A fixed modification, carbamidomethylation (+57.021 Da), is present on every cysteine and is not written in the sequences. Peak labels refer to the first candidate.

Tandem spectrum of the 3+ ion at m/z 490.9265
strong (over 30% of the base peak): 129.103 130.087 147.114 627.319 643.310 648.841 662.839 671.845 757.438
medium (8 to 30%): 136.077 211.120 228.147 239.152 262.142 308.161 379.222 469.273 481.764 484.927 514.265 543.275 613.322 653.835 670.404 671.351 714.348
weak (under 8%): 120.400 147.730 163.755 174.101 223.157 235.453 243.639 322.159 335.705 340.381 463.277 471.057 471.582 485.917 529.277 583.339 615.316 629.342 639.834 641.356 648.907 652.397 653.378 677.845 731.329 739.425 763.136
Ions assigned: y1 +K at 147.114, y7 at 670.404, y7^2 at 335.705, y8 +S at 757.438, y8^2 at 379.222, b4 at 514.265, b5 +E at 643.310, b5^2 at 322.159, b6 +A at 714.348, b10^2 at 543.275, b12^2 +PA at 627.319, b13^2 +A at 662.839, y1-18 at 129.103, y1-17 at 130.087, y7-17 at 653.378, y8-18 at 739.425, y13-17^2 at 677.845, b2-17 at 239.152, b13-18^2 at 653.835, a5 at 615.316, precursor-18^3 at 484.927, internal AR at 228.147
Proposed sequence: VREEEASGARPAAK (99%)
Mods: none | Chemical formula: C60H103N21O22 | Monoisotopic mass: 1469.7587 Da | From protein: Fatty acid synthase (LOC113498344, A0A7E5W0P0) | Residues: 1756-1769 | Species: Trichoplusia ni | Observed mass: 1469.758 Da | Order not shown by the fragments: V1-E4, G8-R10, P11-A12

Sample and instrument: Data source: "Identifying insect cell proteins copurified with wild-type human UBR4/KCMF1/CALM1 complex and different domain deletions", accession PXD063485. The sample comes from Trichoplusia ni. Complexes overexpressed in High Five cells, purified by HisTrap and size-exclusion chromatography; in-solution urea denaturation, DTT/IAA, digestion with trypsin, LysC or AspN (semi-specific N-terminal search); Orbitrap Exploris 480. Experimental condition: strain: High Five cells; material: purified recombinant human UBR4/KCMF1/CALM1 complex with copurified insect proteins; extract: HisTrap affinity and size-exclusion purification. Enzyme used for proteolysis: trypsin. Measured on Orbitrap Exploris 480 (HCD).